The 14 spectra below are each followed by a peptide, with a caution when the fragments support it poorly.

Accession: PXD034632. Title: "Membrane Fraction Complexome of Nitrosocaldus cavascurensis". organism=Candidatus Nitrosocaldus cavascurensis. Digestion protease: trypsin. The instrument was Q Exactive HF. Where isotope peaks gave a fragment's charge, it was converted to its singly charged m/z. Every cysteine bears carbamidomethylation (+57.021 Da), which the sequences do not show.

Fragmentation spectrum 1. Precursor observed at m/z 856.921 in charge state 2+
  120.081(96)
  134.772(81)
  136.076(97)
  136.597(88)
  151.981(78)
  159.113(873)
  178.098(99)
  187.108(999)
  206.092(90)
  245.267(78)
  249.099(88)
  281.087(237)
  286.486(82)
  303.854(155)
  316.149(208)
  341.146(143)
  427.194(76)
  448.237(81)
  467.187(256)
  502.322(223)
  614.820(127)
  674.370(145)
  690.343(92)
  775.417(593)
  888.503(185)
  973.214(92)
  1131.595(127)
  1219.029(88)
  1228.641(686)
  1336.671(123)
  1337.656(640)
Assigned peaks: 1336.671 -> b12 | 136.076 -> immonium Y
Ranking:
  EQYGQYALAVRGSDR	tentative
Observed mass: 1711.827 Da

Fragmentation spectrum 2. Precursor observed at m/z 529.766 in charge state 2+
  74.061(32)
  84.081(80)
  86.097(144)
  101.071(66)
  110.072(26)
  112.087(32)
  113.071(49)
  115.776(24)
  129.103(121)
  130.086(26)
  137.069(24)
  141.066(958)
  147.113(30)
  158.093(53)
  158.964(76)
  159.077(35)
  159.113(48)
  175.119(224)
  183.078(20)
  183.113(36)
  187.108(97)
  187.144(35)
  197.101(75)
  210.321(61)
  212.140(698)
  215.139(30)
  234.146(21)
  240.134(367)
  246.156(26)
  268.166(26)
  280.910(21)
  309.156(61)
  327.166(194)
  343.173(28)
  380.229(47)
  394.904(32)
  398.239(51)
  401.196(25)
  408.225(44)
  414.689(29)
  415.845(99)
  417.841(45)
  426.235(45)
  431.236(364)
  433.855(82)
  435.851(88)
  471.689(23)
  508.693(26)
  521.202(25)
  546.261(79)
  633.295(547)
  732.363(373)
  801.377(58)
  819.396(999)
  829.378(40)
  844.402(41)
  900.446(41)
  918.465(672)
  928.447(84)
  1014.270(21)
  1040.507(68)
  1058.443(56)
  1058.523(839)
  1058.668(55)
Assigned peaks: no ion series assigned
Ranking: unidentified
Observed mass: 1057.517 Da

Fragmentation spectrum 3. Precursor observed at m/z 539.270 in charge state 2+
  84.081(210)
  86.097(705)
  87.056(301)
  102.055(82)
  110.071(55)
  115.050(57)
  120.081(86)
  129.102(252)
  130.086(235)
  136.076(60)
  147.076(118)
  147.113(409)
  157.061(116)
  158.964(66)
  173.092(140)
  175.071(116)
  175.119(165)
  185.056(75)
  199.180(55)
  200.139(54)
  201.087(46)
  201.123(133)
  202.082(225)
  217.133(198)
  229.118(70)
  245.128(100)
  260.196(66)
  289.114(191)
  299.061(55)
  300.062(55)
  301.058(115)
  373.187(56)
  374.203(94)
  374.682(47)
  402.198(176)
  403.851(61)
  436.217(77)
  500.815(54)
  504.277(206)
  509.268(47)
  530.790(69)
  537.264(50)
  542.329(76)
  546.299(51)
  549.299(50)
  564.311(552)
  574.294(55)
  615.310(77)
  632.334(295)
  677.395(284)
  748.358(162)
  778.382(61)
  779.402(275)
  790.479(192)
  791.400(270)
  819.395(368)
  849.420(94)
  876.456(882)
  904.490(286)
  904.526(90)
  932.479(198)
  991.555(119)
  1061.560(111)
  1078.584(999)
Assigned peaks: 175.119 -> y1 | 504.277 -> y4 | 632.334 -> y5 | 779.402 -> y6 | 876.456 -> y7 | 202.082 -> b2 | 615.310 -> y5-NH3 | 185.056 -> b2-NH3 | 373.187 -> int(PFQ) | 86.097 -> immonium L/I | 87.056 -> immonium N | 120.081 -> immonium F
Ranking:
  SNPFQTLDR	good
Protein: pyruvate, phosphate dikinase (ppdK, A0A2K5AQT5) | Taxon: Candidatus Nitrosocaldus | Observed mass: 1076.525 Da

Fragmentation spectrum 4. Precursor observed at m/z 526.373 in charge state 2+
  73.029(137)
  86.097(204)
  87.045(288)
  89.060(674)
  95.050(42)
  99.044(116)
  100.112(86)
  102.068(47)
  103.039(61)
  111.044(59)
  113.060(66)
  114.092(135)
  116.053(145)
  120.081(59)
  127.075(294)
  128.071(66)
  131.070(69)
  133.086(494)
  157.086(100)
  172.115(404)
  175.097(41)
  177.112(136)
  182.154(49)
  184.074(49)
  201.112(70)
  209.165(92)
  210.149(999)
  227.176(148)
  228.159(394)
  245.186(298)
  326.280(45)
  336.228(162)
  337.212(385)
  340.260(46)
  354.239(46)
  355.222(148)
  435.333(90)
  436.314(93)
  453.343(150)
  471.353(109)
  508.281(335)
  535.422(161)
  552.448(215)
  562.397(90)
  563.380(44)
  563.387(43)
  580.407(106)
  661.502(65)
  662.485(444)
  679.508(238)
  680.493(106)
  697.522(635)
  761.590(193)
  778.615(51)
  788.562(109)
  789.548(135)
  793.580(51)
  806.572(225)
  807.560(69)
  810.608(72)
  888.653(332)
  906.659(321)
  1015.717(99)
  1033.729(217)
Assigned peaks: no ion series assigned
Ranking: none found
Observed mass: 1050.731 Da

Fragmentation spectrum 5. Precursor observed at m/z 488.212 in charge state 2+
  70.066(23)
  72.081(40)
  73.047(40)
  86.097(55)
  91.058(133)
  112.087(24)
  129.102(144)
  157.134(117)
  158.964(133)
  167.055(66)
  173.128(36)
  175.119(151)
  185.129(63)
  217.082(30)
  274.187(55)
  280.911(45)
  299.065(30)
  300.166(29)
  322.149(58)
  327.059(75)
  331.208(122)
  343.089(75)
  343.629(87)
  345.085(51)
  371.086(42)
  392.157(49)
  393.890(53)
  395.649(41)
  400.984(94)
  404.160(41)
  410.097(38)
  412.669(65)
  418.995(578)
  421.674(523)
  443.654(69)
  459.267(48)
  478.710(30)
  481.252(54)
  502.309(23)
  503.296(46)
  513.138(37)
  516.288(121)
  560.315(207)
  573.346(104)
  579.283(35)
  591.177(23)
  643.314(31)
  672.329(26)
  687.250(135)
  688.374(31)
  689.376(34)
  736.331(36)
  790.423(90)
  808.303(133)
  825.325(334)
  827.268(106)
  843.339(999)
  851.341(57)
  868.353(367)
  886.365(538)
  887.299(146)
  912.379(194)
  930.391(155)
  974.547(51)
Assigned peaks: no ion series assigned
Ranking: unknown
Observed mass: 974.409 Da

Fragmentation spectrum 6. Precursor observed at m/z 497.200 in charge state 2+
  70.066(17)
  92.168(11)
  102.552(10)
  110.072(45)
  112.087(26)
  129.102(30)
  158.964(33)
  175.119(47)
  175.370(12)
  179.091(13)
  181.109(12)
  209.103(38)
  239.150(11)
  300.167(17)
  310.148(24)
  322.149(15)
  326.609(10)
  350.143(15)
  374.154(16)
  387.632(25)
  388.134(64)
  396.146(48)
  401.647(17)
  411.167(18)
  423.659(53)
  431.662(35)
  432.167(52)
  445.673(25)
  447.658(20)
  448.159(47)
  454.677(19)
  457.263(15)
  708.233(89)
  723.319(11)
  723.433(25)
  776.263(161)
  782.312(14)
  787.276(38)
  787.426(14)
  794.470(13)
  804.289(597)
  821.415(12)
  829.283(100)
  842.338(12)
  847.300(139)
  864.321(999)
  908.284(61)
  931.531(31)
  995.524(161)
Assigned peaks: no ion series assigned
Ranking: unknown
Observed mass: 992.385 Da

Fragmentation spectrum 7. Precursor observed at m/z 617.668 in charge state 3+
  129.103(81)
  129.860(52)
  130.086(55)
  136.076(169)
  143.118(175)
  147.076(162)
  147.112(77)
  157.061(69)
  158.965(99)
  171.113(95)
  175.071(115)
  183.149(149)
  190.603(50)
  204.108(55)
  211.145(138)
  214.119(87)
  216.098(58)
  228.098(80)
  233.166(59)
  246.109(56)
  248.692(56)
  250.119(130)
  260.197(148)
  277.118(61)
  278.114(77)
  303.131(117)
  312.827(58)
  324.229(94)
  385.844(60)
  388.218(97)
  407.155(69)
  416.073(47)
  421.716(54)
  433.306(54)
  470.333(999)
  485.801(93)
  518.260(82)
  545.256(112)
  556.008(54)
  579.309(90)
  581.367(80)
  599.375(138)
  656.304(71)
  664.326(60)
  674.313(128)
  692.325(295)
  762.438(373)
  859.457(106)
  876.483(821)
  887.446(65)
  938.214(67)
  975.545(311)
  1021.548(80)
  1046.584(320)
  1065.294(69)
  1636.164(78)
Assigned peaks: 147.112 -> y1 | 260.197 -> y2 | 470.333 -> y4 | 599.375 -> y5 | 762.438 -> y6 | 876.483 -> y7 | 975.545 -> y8 | 1046.584 -> y9 | 175.071 -> b2 | 246.109 -> b3 | 303.131 -> b4 | 545.256 -> b6 | 692.325 -> b7 | 129.103 -> y1-H2O | 130.086 -> y1-NH3 | 581.367 -> y5-H2O | 859.457 -> y7-NH3 | 157.061 -> b2-H2O | 228.098 -> b3-H2O | 674.313 -> b7-H2O | 147.076 -> a2 | 664.326 -> a7 | 143.118 -> int(GI-CO) | 171.113 -> int(GI) | 183.149 -> int(PI-CO) | 211.145 -> int(PI) | 214.119 -> int(VN) | 216.098 -> int(SAG) | 250.119 -> int(NY-CO) | 277.118 -> int(EF) | 278.114 -> int(NY) | 324.229 -> int(PII) | 407.155 -> int(NYE) | 136.076 -> immonium Y
Ranking:
  SSAGIEFIAVNYEPIIK	firm
Protein: Putative subtilase family protein (NCAV_0189, A0A2K5AP55) | Taxon: Candidatus Nitrosocaldus | Observed mass: 1849.982 Da

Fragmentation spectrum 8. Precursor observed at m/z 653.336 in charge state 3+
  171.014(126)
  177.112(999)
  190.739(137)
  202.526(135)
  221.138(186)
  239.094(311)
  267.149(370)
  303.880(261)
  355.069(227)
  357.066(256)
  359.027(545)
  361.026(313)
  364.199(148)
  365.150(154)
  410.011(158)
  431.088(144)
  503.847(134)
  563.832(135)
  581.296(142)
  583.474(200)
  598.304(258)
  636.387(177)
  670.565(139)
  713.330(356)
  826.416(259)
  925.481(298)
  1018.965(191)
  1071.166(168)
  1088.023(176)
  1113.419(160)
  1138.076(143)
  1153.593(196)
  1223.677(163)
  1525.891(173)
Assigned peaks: 598.304 -> y5 | 713.330 -> y6 | 826.416 -> y7 | 925.481 -> y8 | 1153.593 -> y10 | 267.149 -> a2
Ranking:
  FFGPAWVEVVIDSAQHR	good
Protein: Putative Surface associated S-layer protein (NCAV_0187, A0A2K5AP30) | Taxon: Candidatus Nitrosocaldus | Observed mass: 1956.986 Da

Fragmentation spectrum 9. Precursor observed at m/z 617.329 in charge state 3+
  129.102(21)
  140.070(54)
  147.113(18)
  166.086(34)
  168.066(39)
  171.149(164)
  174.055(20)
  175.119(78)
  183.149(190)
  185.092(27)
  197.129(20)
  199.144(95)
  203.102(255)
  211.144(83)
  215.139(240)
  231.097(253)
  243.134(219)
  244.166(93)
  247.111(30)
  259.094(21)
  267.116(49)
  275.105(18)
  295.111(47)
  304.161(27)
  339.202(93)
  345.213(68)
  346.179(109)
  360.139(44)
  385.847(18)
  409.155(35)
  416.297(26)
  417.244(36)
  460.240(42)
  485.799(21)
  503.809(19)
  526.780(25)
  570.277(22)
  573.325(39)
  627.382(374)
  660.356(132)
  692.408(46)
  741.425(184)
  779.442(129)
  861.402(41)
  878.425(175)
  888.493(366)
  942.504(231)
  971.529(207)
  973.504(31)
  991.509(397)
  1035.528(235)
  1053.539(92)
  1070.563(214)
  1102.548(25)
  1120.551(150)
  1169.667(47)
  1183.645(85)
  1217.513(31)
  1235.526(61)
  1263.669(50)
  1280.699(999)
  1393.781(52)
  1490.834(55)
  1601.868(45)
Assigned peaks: 175.119 -> y1 | 416.297 -> y3 | 692.408 -> y5 | 779.442 -> y6 | 942.504 -> y7 | 1070.563 -> y8 | 1183.645 -> y9 | 1280.699 -> y10 | 1393.781 -> y11 | 1490.834 -> y12 | 231.097 -> b2 | 360.139 -> b3 | 570.277 -> b5 | 526.780 -> y8-H2O²⁺ | 1263.669 -> y10-NH3 | 1601.868 -> y13-H2O | 203.102 -> a2 | 339.202 -> int(PLQ)
Ranking:
  TEEPIPLQYSFELKR	firm
Protein: Uncharacterized protein (NCAV_1181, A0A2K5ARR9) | Taxon: Candidatus Nitrosocaldus | Observed mass: 1848.965 Da

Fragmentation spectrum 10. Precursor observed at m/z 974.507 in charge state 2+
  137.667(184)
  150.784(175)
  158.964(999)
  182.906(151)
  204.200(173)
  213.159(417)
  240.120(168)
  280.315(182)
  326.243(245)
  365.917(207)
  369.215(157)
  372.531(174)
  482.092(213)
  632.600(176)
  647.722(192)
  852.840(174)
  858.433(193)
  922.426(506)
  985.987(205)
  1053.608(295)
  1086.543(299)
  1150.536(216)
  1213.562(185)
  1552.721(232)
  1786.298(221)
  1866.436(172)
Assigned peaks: 922.426 -> y8 | 1150.536 -> y10 | 213.159 -> b2 | 326.243 -> b3 | 858.433 -> y8-CH4SO | 1086.543 -> y10-CH4SO
Ranking:
  VLLASSNLDIGSVDEM(+15.99)LR	tentative
Observed mass: 1946.999 Da

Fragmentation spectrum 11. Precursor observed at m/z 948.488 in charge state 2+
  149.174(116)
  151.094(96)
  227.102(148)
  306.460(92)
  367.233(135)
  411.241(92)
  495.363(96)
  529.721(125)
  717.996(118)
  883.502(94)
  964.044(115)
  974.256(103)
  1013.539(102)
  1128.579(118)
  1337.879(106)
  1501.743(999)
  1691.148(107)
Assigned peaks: 1128.579 -> y10 | 1501.743 -> y13 | 227.102 -> int(PE)
Ranking:
  (-17.03)-QLGIPEFACTQHSILAK	tentative
Observed mass: 1894.961 Da

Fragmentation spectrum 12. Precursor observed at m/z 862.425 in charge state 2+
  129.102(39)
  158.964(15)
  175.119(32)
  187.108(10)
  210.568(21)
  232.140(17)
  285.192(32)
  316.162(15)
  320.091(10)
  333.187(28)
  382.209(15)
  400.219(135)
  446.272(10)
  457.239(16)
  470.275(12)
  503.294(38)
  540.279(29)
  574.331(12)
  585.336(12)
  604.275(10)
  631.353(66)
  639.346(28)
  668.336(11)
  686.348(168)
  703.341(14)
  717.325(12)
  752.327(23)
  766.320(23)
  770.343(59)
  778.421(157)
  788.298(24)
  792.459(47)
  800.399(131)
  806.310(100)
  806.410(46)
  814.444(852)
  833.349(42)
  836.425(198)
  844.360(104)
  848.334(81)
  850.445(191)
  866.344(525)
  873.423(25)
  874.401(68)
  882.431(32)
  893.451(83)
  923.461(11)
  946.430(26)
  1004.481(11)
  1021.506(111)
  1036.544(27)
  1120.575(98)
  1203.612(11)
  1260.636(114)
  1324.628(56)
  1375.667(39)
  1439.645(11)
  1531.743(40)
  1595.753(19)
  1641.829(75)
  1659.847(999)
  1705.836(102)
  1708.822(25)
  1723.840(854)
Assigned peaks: 175.119 -> y1 | 232.140 -> y2 | 333.187 -> y3 | 446.272 -> y4 | 503.294 -> y5 | 574.331 -> y6 | 631.353 -> y7 | 778.421 -> y8 | 893.451 -> y9 | 1021.506 -> y10 | 1120.575 -> y11 | 1324.628 -> y13 | 1595.753 -> y16 | 285.192 -> b3 | 400.219 -> b4 | 457.239 -> b5 | 604.275 -> b6 | 703.341 -> b7 | 946.430 -> b9 | 316.162 -> y3-NH3 | 1004.481 -> y10-NH3 | 1203.612 -> y12-CH4SO | 1260.636 -> y13-CH4SO | 1375.667 -> y14-CH4SO | 1531.743 -> y16-CH4SO | 382.209 -> b4-H2O | 540.279 -> b6-CH4SO | 639.346 -> b7-CH4SO | 882.431 -> b9-CH4SO | 1723.840 -> precursor
Ranking:
  KGVDGM(+15.99)VQDFGAGITGR	firm
Protein: Peptide/opine/nickel ABC uptake transporter, substrate-binding protein (NCAV_0776, A0A2K5AQR5) | Taxon: Candidatus Nitrosocaldus | Observed mass: 1722.835 Da

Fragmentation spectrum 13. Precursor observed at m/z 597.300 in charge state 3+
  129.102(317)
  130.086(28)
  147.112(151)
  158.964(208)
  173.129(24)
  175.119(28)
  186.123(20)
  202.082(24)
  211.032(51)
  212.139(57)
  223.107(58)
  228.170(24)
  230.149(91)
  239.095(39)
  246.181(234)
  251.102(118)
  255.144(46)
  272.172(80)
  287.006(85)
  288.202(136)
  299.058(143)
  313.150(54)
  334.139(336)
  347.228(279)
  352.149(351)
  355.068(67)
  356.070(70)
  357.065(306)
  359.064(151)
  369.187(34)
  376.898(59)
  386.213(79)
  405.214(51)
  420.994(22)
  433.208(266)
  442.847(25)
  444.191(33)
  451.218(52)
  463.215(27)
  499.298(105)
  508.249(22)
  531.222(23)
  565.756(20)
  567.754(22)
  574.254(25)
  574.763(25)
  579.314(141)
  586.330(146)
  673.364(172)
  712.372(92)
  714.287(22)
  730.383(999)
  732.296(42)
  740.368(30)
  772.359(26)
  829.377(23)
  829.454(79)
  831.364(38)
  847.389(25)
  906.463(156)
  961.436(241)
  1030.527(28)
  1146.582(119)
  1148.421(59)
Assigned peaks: 175.119 -> y1 | 272.172 -> y2 | 386.213 -> y3 | 499.298 -> y4 | 586.330 -> y5 | 673.364 -> y6 | 730.383 -> y7 | 829.454 -> y8 | 1030.527 -> y10 | 230.149 -> b2 | 847.389 -> b8 | 961.436 -> b9 | 255.144 -> y2-NH3 | 369.187 -> y3-NH3 | 712.372 -> y7-H2O | 772.359 -> y15-NH3²⁺ | 212.139 -> b2-H2O | 313.150 -> int(PTN) | 444.191 -> int(PTNM) | 531.222 -> int(PTNMS)
Ranking:
  TKPTNMSSNVGSSINPR	firm
Protein: Putative adhesin (NCAV_1344, A0A2K5AS86) | Taxon: Candidatus Nitrosocaldus | Observed mass: 1788.878 Da

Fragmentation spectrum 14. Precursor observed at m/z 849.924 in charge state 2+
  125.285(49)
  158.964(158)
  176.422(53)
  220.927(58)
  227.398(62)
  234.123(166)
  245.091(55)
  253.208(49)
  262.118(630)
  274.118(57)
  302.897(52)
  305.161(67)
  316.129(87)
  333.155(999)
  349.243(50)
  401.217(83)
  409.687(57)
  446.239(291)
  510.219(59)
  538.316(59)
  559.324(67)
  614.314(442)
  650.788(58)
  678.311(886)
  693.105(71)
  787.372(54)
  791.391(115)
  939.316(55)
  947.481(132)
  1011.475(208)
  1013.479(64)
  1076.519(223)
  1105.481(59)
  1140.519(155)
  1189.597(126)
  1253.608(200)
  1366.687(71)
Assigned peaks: 510.219 -> y4 | 678.311 -> y6 | 791.391 -> y7 | 1011.475 -> y9 | 1140.519 -> y10 | 1253.608 -> y11 | 1366.687 -> y12 | 262.118 -> b2 | 333.155 -> b3 | 446.239 -> b4 | 559.324 -> b5 | 614.314 -> y6-CH4SO | 947.481 -> y9-CH4SO | 1076.519 -> y10-CH4SO | 245.091 -> b2-NH3 | 316.129 -> b3-NH3 | 234.123 -> a2 | 305.161 -> a3
Ranking:
  NFALIEGYIPASM(+15.99)EK	firm
Protein: A-type ATP synthase subunit I (NCAV_0070, A0A2K5ANQ4) | Taxon: Candidatus Nitrosocaldus | Observed mass: 1697.833 Da